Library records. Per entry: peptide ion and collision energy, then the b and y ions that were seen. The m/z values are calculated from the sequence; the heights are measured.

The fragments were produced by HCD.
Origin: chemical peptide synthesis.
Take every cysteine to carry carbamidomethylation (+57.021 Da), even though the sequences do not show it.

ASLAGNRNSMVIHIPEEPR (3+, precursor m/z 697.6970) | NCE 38
159.076: 10 [b2]
175.119: 60 [y1]
272.172: 75 [y2]
401.214: 12 [y3]
436.223: 9 [b9^2]
627.310: 100 [y5]
740.394: 21 [y6]
871.438: 10 [b9]
877.453: 25 [y7]
910.460: 8 [b17^2]
910.465: 8 [y16^2]
990.537: 9 [y8]
1002.479: 14 [b10]
1101.547: 27 [b11]
1214.631: 36 [b12]

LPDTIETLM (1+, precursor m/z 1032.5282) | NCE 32
150.058: 2 [y1]
211.144: 8 [b2]
263.142: 4 [y2]
326.171: 31 [b3]
364.190: 2 [y3]
427.219: 100 [b4]
493.233: 4 [y4]
540.303: 32 [b5]
606.317: 3 [y5]
669.345: 34 [b6]
707.364: 2 [y6]
770.393: 25 [b7]
883.477: 7 [b8]
919.444: 3 [y8]

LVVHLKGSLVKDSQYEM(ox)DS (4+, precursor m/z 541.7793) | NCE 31
106.050: 100 [y1]
213.160: 66 [b2]
221.077: 66 [y2]
368.112: 11 [y3]
417.763: 5 [b8^2]
449.287: 20 [b4]
502.300: 11 [b14^3]
556.654: 14 [b15^3]
599.668: 9 [b16^3]
688.917: 13 [b13^2]
752.946: 35 [b14^2]
834.520: 29 [b8]
898.999: 23 [b16^2]
1046.672: 12 [b10]

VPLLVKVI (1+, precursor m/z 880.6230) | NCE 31
197.128: 11 [b2]
310.213: 29 [b3]
359.265: 19 [y3]
423.297: 100 [b4]
458.334: 7 [y4]
522.365: 54 [b5]
650.460: 49 [b6]
749.528: 57 [b7]
781.555: 8 [y7]

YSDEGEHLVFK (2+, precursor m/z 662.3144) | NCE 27
147.113: 34 [y1]
251.103: 41 [b2]
294.181: 74 [y2]
366.130: 25 [b3]
393.250: 26 [y3]
415.232: 5 [y7^2]
466.193: 2 [b8^2]
479.753: 17 [y8^2]
495.172: 11 [b4]
506.334: 18 [y4]
515.727: 2 [b9^2]
537.267: 60 [y9^2]
552.194: 2 [b5]
580.783: 100 [y10^2]
643.393: 31 [y5]
772.435: 11 [y6]
818.295: 13 [b7]
829.457: 65 [y7]
931.379: 27 [b8]
958.499: 32 [y8]
1030.448: 48 [b9]
1073.526: 79 [y9]
1160.558: 51 [y10]
1177.516: 26 [b10]

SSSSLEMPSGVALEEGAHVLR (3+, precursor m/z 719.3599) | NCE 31
175.071: 8 [b2]
175.119: 10 [y1]
288.203: 4 [y2]
349.135: 3 [b4]
387.271: 3 [y3]
462.219: 3 [b5]
524.330: 6 [y4]
547.801: 2 [y10^2]
591.262: 4 [b6]
625.846: 4 [y12^2]
652.389: 14 [y6]
669.362: 9 [y13^2]
717.889: 100 [y14^2]
781.432: 12 [y7]
783.409: 34 [y15^2]
847.930: 14 [y16^2]
904.472: 6 [y17^2]
910.474: 19 [y8]
1023.558: 17 [y9]
1094.595: 24 [y10]
1193.664: 4 [y11]
1250.685: 4 [y12]
1337.717: 5 [y13]
1434.770: 10 [y14]

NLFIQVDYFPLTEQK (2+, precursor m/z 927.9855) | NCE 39
147.113: 23 [y1]
228.134: 68 [b2]
275.171: 15 [y2]
375.203: 100 [b3]
404.214: 9 [y3]
505.262: 35 [y4]
618.346: 3 [y5]
715.398: 66 [y6]
862.467: 15 [y7]
1239.626: 3 [y10]

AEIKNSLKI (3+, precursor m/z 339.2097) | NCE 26
132.102: 38 [y1]
201.087: 68 [b2]
230.660: 8 [y4^2]
260.197: 79 [y2]
314.171: 3 [b3]
351.729: 74 [y6^2]
373.281: 16 [y3]
408.271: 91 [y7^2]
460.313: 21 [y4]
472.792: 20 [y8^2]
574.356: 98 [y5]
643.341: 3 [b6]
702.451: 100 [y6]

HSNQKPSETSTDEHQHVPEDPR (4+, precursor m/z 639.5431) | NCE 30
175.119: 2 [y1]
225.098: 2 [b2]
272.172: 100 [y2]
467.200: 2 [b4]
595.295: 2 [b5]
613.294: 9 [y5]
615.270: 15 [b16^3]
622.294: 2 [y10^2]
648.293: 7 [b17^3]
656.792: 2 [b12^2]
762.000: 38 [b20^3]
789.843: 5 [b14^2]
849.421: 2 [y7]
853.872: 5 [b15^2]
922.401: 6 [b16^2]
971.936: 13 [b17^2]

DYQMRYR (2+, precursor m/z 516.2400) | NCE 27
175.119: 6 [y1]
279.098: 3 [b2]
338.182: 4 [y2]
377.195: 3 [y5^2]
407.156: 3 [b3]
458.727: 100 [y6^2]
625.324: 2 [y4]
694.298: 3 [b5]
753.382: 2 [y5]
857.361: 5 [b6]

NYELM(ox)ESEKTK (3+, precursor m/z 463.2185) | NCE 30
147.113: 18 [y1]
248.160: 15 [y2]
278.114: 13 [b2]
296.669: 7 [y5^2]
376.255: 12 [y3]
434.708: 48 [y7^2]
491.250: 100 [y8^2]
505.298: 10 [y4]
520.240: 2 [b4]
555.771: 24 [y9^2]
592.330: 26 [y5]
637.303: 14 [y10^2]
721.373: 44 [y6]
868.408: 22 [y7]
981.492: 6 [y8]

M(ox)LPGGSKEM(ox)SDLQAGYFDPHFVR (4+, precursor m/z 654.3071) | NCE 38
175.119: 12 [y1]
261.127: 11 [b2]
274.187: 3 [y2]
279.661: 11 [y4^2]
328.187: 25 [y5^2]
358.180: 2 [b3]
421.256: 12 [y3]
459.235: 4 [y7^2]
551.267: 1 [y14^3]
558.315: 9 [y4]
655.367: 100 [y5]
770.394: 8 [y6]
917.463: 10 [y7]
1080.526: 5 [y8]
1137.548: 14 [y9]
1208.585: 11 [y10]
1336.643: 2 [y11]

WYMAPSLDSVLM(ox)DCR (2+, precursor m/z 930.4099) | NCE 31
175.119: 3 [y1]
335.150: 35 [y2]
350.150: 100 [b2]
481.190: 43 [b3]
552.228: 9 [b4]
597.212: 3 [y4]
654.800: 31 [y11^2]
690.318: 5 [y12^2]
710.296: 9 [y5]
809.364: 4 [y6]
896.396: 22 [y7]
1011.423: 22 [y8]
1124.507: 4 [y9]
1211.539: 12 [y10]
1308.592: 96 [y11]
1379.629: 20 [y12]
1510.670: 17 [y13]